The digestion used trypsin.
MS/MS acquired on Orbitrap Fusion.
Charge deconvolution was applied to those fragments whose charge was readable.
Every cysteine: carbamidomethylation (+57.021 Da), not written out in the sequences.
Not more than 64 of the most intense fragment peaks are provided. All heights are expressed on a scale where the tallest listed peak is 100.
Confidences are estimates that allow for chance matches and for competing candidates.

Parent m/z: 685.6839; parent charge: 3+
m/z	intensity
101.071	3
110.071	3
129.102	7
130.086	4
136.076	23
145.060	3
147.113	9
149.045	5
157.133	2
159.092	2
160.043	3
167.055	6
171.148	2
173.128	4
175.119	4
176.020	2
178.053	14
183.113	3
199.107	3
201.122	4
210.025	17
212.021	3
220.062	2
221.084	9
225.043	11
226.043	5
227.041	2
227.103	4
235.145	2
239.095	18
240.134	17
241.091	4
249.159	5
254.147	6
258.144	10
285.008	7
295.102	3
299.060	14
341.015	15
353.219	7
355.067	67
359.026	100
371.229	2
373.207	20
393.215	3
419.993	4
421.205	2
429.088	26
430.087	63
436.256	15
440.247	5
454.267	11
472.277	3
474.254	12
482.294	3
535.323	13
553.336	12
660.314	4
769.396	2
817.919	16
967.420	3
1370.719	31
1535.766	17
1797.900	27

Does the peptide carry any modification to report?
None to report.

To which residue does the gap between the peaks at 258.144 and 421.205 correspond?
The gap amounts to 163.061; the matching residue is tyrosine (Y) at residue mass 163.063.

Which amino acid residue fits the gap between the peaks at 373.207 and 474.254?
The step is 101.047; threonine (T) has residue mass 101.048 and matches it.

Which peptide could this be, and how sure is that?
GSLYVTRPTLGSYADTPEK [99%]

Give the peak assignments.
y16 1797.900 | Y immonium 136.076 | y3 373.207 | b3-H2O 240.134 | y14 1535.766 | y15 2+ 817.919 | y4 474.254 | b3 258.144 | y1 147.113 | y1-H2O 129.102 | y1-NH3 130.086 | y6 660.314 | b2 145.060 | a4 393.215 | b4 421.205

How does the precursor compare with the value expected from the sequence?
Error -1.1 ppm vs. calculated m/z 685.6846.

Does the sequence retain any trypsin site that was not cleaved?
There are none.

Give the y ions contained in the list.
y1, y3, y4, y6, y14, y15 and y16.

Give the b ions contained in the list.
b2, b3 and b4.